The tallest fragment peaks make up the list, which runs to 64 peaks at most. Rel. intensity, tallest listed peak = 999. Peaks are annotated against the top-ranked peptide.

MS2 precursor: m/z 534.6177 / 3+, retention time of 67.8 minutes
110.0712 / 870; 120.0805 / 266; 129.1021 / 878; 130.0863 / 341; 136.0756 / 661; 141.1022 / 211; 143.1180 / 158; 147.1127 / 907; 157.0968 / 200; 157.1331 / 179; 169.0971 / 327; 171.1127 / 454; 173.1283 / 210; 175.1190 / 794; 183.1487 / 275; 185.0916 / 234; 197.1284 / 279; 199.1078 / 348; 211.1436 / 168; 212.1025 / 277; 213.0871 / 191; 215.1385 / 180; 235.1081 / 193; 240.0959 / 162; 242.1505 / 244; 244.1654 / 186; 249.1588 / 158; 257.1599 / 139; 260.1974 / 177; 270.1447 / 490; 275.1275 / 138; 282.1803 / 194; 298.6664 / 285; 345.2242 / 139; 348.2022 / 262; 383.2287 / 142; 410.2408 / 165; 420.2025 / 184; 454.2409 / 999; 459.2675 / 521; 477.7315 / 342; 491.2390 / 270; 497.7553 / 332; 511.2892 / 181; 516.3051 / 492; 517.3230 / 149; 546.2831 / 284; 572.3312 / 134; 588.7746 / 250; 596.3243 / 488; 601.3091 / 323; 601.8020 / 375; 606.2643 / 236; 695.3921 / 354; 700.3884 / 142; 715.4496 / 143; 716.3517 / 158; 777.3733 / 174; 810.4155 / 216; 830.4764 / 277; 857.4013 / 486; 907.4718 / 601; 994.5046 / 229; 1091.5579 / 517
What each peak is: 175.1190: y1 +R, 345.2242: y3 +GL, 459.2675: y4 +N, 596.3243: y5 +H, 298.6664: y5++, 695.3921: y6 +V, 348.2022: y6++, 810.4155: y7 +D, 907.4718: y8 +P, 454.2409: y8++, 994.5046: y9 +S, 497.7553: y9++, 1091.5579: y10 +P, 546.2831: y10++, 199.1078: b2 +TP, 270.1447: b3 +A, 383.2287: b4 +L, 511.2892: b5 +Q, 601.3091: y11-H2O++, 601.8020: y11-NH3++, 171.1127: a2, 242.1505: a3, 141.1022: int(PA-CO), 157.0968: int(PS-CO), 169.0971: int(PA), 185.0916: int(PS), 213.0871: int(PD), 282.1803: int(PAL), 410.2408: int(PALQ), 110.0712: imm H
Rank 1: TPALQPSPDVHNGLR 0.99
PTMs: none
Calculated mass: 1600.8322 Da
Error: -0.6 ppm
Matched intensity: 54%
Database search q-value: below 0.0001
Protein's organism: Mus musculus
Neutral mass: 1600.831 Da

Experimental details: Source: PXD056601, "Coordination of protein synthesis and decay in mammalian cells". The sample was sourced from Mus musculus. Cleavage enzyme: trypsin. Spectra were acquired by HCD fragmentation; the instrument was Orbitrap Exploris 480.